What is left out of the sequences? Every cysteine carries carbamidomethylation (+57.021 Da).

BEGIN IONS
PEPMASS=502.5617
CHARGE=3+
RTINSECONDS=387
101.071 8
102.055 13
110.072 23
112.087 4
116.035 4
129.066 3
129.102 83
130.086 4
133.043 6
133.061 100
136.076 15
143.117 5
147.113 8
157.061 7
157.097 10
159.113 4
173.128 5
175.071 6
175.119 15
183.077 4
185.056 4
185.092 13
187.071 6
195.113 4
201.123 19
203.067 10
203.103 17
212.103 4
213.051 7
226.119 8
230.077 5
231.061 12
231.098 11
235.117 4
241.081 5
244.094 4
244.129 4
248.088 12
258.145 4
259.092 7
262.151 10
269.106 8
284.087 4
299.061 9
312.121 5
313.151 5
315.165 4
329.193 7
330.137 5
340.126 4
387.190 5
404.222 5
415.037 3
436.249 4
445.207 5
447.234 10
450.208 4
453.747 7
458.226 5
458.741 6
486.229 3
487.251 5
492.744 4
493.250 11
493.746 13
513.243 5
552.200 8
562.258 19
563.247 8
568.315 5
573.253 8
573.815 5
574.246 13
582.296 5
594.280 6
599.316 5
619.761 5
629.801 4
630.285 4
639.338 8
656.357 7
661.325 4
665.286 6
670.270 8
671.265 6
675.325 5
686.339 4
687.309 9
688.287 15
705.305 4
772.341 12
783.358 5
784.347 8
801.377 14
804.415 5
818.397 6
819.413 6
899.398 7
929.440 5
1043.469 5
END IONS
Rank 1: SDKNENLKEEADN (confidence 0.99)
Chemical formula: C59H96N18O28
Mass error: -0.6 ppm
Bonds covered: 8 of 12
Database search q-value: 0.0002
From protein: Sperm surface protein Sp17 (Spa17, Q62252)
Position in protein: 137-149
Protein's organism: Mus musculus
What each peak is:
- 133.061: y1
- 248.088: y2
- 705.305: y6
- 818.397: y7
- 203.067: b2
- 445.207: b4
- 574.246: b5
- 688.287: b6
- 801.377: b7
- 594.280: b10 2+
- 629.801: b11 2+
- 687.309: b12 2+
- 116.035: y1-NH3
- 230.077: y2-H2O
- 231.061: y2-NH3
- 1043.469: y9-H2O
- 185.056: b2-H2O
- 313.151: b3-H2O
- 670.270: b6-H2O
- 671.265: b6-NH3
- 783.358: b7-H2O
- 784.347: b7-NH3
- 175.071: a2
- 387.190: int KEE
- 458.226: int KEEA
- 486.229: int KNEN
- 102.055: immonium E

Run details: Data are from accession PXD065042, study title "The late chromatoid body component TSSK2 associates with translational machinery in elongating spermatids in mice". Species of origin: Mus musculus. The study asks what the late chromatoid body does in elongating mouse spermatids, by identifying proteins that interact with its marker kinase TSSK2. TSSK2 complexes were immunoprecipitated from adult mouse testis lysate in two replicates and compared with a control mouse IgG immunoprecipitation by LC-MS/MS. Conditions of this sample: strain: C57BL/6; material: testis lysate; treatment: anti-TSSK2 immunoprecipitation; extract: co-immunoprecipitation on Protein G beads. The proteins were cleaved with trypsin. The instrument in this experiment was Q Exactive HF; ions were fragmented by HCD.